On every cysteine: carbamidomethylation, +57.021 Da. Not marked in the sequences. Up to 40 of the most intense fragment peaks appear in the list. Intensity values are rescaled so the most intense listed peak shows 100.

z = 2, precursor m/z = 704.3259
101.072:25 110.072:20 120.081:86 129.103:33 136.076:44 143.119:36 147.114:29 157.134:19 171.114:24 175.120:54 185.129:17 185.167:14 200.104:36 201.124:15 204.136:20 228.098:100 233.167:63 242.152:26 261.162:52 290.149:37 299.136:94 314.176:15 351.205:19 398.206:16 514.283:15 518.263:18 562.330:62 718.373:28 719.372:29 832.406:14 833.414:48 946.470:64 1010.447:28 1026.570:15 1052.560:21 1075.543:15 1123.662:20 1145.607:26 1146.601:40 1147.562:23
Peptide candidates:
1. [Formyl]-GAAAVFDM[Oxidation]SYFGK (likely)
Neutral mass: 1406.637 Da
Peaks accounted for:
immonium F	120.081
y1-H2O	129.103
immonium Y	136.076
y1	147.114
a3	200.104
y2	204.136
b3	228.098
int(AAV)	242.152
b4	299.136
y3	351.205
b5	398.206
y8	1010.447

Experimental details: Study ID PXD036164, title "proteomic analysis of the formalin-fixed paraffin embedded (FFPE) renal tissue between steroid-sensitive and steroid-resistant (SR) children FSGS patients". The sample comes from Homo sapiens. Conditions of this sample: material: kidney biopsy, formalin-fixed paraffin-embedded; clinical group: focal segmental glomerulosclerosis (children). enzyme=trypsin. Fragmentation: HCD; instrument: Q Exactive HF.